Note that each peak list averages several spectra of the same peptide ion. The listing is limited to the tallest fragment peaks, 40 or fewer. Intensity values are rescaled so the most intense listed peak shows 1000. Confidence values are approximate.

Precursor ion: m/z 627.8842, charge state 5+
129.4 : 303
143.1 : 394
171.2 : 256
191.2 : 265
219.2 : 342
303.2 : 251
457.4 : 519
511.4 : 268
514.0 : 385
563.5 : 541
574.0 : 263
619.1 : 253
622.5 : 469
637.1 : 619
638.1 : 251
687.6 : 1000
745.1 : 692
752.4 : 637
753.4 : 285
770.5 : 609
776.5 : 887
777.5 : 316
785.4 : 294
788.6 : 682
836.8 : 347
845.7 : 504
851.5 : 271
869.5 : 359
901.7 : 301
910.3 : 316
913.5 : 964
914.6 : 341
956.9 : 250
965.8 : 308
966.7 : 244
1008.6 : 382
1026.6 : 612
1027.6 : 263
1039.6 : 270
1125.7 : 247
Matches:
1. DGSSHQGTVTSMEENSDTFVLHSEQERK - 99%
Molecular formula: C127H199N39O52S | Share of listed intensity explained: 64%
Peak labels: 687.6 [y11 2+], 913.5 [y7], 776.5 [y6], 745.1 [y12 2+], 788.6 [y13 2+], 637.1 [y10 2+], 1026.6 [y8], 770.5 [b8], 563.5 [y9 2+], 457.4 [y7 2+], 845.7 [y14 2+], 514.0 [y8 2+], 869.5 [b9], 914.6 [y7 isotope], 777.5 [y6 isotope], 910.3 [y15 2+], 851.5 [b9-H2O], 1039.6 [b11-H2O], 1027.6 [y8 isotope], 303.2 [y2], 1125.7 [y9]

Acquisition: Taxon: Zea mays. Acquired with HCD fragmentation. The fragment scans are low resolution (about ±0.5 m/z).